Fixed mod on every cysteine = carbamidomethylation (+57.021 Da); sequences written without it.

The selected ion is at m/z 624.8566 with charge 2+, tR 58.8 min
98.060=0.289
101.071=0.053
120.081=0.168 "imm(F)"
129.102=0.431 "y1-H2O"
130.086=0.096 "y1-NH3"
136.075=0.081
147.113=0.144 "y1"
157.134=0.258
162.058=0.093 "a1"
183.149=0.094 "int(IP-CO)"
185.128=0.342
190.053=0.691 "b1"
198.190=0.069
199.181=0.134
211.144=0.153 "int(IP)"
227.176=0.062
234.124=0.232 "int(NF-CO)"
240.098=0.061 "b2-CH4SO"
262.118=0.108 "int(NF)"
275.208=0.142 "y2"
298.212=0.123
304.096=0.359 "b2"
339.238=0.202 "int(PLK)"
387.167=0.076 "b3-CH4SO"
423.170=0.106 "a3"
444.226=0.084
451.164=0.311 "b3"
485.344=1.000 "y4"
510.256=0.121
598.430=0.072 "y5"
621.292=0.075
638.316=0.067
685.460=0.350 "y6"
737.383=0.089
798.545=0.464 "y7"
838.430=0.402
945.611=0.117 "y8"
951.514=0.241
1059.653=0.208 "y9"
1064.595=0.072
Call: [Acetyl]-M[Oxidation]NFLSIPLKK
P(correct): 0.99
Theoretical neutral mass: 1247.6948 Da | Precursor mass error: +3.1 ppm | Explained intensity: 69% | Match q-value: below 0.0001 | Protein match: Putative programmed cell death 6-interacting protein (A0A3Q0KIV9) | Location: 1-10 | Taxon: Schistosoma mansoni | Neutral mass: 1247.699 Da | Order not shown by the fragments: P7-L8

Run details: Taxonomy: Schistosoma mansoni. Recorded for this sample: material: esophageal fragment; time: adult, 45 days after mouse infection. The peptides come from proteins digested with trypsin.